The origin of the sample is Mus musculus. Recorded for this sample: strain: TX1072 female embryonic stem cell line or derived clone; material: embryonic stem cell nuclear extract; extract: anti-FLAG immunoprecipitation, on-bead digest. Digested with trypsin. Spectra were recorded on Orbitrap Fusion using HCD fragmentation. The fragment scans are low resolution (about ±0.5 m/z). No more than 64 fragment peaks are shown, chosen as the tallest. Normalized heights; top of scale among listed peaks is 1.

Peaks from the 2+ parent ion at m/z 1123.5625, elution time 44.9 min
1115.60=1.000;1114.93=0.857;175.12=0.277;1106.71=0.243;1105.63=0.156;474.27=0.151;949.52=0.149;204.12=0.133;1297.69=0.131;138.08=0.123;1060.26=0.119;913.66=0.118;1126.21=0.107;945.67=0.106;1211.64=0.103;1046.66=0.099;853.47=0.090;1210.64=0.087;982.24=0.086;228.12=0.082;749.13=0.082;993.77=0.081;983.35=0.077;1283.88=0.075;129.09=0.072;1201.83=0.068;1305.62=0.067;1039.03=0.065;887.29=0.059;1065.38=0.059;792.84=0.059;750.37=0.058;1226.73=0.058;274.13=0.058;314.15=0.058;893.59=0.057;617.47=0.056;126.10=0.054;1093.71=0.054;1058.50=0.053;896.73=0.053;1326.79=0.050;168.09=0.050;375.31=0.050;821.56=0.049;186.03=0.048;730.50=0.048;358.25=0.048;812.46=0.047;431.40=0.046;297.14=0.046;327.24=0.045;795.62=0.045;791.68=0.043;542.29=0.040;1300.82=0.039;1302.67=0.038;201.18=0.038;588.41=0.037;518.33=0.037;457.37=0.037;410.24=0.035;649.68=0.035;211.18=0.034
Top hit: VQVQSNRENLEQAFEVAER
Posterior probability: 99%
Other contenders: none found
Modified residues: none; Calculated mass: 2245.1087 Da; Precursor error: +0.8 ppm; Intensity explained: 33%; Cleavages seen: 11 of 18; Protein match: Microtubule-actin cross-linking factor 1, isoforms 1/2/3/4 (Macf1, Q9QXZ0); Protein positions: 246-264; Order not shown by the fragments: V1-Q2, Q4-S5, N6-R7, N9-E11, F14-E15, A17-E18
Fragment assignments: 175.12 is y1 | 211.18 is b2-NH3 | 228.12 is b2 | 327.24 is b3 | 358.25 is y3-NH3 | 375.31 is y3 | 474.27 is y4 | 542.29 is b5 | 749.13 is b13^2 | 750.37 is y6 | 812.46 is b7 | 821.56 is y7 | 949.52 is y8 | 1114.93 is parent-H2O^2 | 1297.69 is b11 | 1305.62 is y11